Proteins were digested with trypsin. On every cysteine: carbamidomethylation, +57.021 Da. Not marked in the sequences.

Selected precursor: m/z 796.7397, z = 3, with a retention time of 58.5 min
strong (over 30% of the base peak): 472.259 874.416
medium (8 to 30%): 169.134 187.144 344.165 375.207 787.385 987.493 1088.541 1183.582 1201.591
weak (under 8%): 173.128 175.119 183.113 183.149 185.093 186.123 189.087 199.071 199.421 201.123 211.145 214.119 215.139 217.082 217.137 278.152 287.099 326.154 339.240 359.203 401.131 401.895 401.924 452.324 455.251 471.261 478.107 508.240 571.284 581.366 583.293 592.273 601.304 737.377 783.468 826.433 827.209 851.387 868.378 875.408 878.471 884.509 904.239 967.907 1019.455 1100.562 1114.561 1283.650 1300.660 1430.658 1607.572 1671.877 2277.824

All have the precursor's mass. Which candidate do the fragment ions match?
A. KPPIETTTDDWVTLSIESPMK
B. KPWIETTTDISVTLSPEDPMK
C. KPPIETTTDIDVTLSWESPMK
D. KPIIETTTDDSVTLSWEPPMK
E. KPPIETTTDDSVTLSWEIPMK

D: KPIIETTTDDSVTLSWEPPMK. Matched b and y ions stand at 2 for A, 2 for B, 2 for C, 16 for D and 2 for E.

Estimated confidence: very strong, 99%
Interpreted peaks: y(2) (278.152), y(3) (375.207), y(4) (472.259), y(5) (601.304), y(6) (787.385), y(7) (874.416), y(8) (987.493), y(9) (1088.541), b(3) (339.240), b(4) (452.324), b(5) (581.366), b(7) (783.468), b(8) (884.509), b(10) (1114.561), b(11) (1201.591), b(12) (1300.660), y(5)-H2O (583.293), b(11)-H2O (1183.582), b(12)-NH3 (1283.650), int VT-CO (173.128), int VT-H2O (183.113), int PI-CO (183.149), int TL-CO (187.144), int TD-CO (189.087), int TD-H2O (199.071), int VT (201.123), int PI (211.145), int TL (215.139), int TD (217.082), int PPM (326.154)